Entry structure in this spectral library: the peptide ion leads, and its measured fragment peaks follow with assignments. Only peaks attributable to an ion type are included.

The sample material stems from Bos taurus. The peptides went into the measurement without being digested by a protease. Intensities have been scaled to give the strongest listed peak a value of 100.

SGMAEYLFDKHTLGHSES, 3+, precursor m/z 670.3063
102.055 5 immonium E
104.053 22 immonium M
110.071 14 immonium H
120.080 17 immonium F
136.075 27 immonium Y
145.060 5 b2+
195.087 4 internal-GH
201.086 3 internal-AE
217.081 6 y2-H2O+
249.159 2 internal-YL-CO
276.100 12 b3+
277.154 2 internal-YL
293.113 2 internal-EY
347.137 4 b4+
364.149 4 internal-AEY
458.167 2 b5-H2O+
476.180 3 b5+
516.201 5 y5+
555.759 2 y10++
730.336 5 y7+
995.492 5 y9+
1110.513 5 y10+
1257.589 24 y11+
1370.660 23 y12+
1515.727 11 y13-H2O+
1533.721 42 y13+
1644.759 18 y14-H2O+
1662.771 38 y14+
1715.788 19 y15-H2O+
1733.803 100 y15+
1864.856 27 y16+
1903.867 6 b17+
1921.881 9 y17+
Certainty: very high

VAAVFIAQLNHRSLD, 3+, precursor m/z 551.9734
110.071 4 immonium H
120.081 11 immonium F
143.081 1 internal-AA
143.118 29 a2+
171.112 30 b2+
201.123 2 internal-SL
219.149 3 internal-VF-CO
233.164 8 internal-FI-CO
242.149 20 b3+
247.143 4 internal-VF
261.159 4 internal-FI
313.186 2 internal-IAQ
313.222 4 a4+
318.180 10 internal-AVF
332.195 2 internal-FIA
341.217 2 b4+
360.227 2 internal-VFI
389.216 6 internal-AAVF
431.264 4 internal-AVFI
490.260 5 y4+
575.301 2 y10-NH3++
627.318 7 y5+
741.362 12 y6+
854.446 18 y7+
965.478 8 y8-NH3+
982.504 24 y8+
1036.518 5 y9-NH3+
1053.541 76 y9+
1149.598 1 y10-NH3+
1166.624 44 y10+
1296.662 7 y11-NH3+
1313.693 100 y11+
1466.779 6 y13-NH3+
1483.803 83 y13+
1537.814 5 y14-NH3+
1554.835 59 y14+
Certainty: very high

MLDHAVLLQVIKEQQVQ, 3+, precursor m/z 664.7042
101.071 24 immonium Q
110.071 23 immonium H
130.049 30 y1-NH3+
147.076 100 y1+
246.144 29 y2+
667.322 21 b6+
739.931 23 y13-NH3++
780.408 36 b7+
800.951 39 b14-H2O++
873.978 36 b15++
893.488 73 b8+
1021.544 33 b9+
1120.613 30 b10+
1618.890 62 b14+
Certainty: very high